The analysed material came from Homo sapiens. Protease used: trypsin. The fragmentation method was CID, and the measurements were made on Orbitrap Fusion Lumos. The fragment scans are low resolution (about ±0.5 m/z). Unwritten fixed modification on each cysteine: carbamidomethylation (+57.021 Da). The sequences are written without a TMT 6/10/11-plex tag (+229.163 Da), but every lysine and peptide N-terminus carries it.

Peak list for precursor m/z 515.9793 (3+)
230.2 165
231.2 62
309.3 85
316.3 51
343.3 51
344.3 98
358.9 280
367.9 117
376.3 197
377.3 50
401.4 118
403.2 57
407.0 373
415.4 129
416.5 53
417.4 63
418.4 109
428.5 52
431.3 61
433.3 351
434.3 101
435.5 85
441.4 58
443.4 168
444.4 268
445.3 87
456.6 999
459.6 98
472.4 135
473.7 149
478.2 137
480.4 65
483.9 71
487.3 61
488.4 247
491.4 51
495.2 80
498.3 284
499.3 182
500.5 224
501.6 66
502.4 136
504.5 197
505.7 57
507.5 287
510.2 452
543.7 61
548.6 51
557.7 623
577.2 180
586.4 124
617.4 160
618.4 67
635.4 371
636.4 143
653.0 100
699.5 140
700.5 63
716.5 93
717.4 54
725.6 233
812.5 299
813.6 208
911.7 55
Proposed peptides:
1) IQDLLVDSGK	99%
Formula: C63[13C]8H122N14[15N]2O21; Error: -1.2 ppm; Intensity explained: 51%; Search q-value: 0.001; Taxon: Homo sapiens; Measured neutral mass: 1544.916 Da; Residues the ladder does not order: Q2-D3, D7-S8
Marked peaks: 343.3 b1, 358.9 y5-H2O(2+), 367.9 y5(2+), 376.3 y1, 377.3 y1 iso1, 407.0 b5(2+), 415.4 y2-H2O or y6-H2O(2+), 433.3 y2, 434.3 y2 iso1, 443.4 a2, 456.6 b6(2+), 510.2 parent-H2O(3+), 557.7 b8(2+), 586.4 b3, 617.4 y4-H2O, 635.4 y4, 636.4 y4 iso1, 699.5 b4, 700.5 b4 iso1, 812.5 b5, 911.7 b6